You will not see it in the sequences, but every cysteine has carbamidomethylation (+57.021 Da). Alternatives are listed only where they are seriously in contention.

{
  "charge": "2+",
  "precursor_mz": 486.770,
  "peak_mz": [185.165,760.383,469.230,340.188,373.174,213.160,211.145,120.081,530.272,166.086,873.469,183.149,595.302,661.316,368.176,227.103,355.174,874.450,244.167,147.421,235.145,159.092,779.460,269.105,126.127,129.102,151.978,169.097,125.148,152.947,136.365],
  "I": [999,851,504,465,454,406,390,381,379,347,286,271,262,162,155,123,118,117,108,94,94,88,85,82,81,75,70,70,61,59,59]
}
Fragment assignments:
  120.081 immonium F
  166.086 y1
  185.165 a2
  213.160 b2
  269.105 internal-MH
  368.176 internal-VMH
  530.272 y5
  661.316 y6
  760.383 y7
  873.469 y8
Shortlist:
  VLVMHGGLF: 99%
Calculated mass: 971.5263 Da
Explained intensity: 53%
Bond coverage: 5 of 8
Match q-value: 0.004
Measured neutral mass: 971.525 Da
Termini: one end was not made by the enzyme
Residues the ladder does not order: H5-L8

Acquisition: Organisms in this study: Spodoptera frugiperda and Trichoplusia ni. Sample details: strain: High Five; material: cells; extract: tryptic peptides, high pH reversed-phase prefractionated; method: MaxQuant Andromeda peak list, HCD FTMS. Enzyme: trypsin. Peaks come from MaxQuant's processed lists, in which most multiply charged fragments are given as 1+.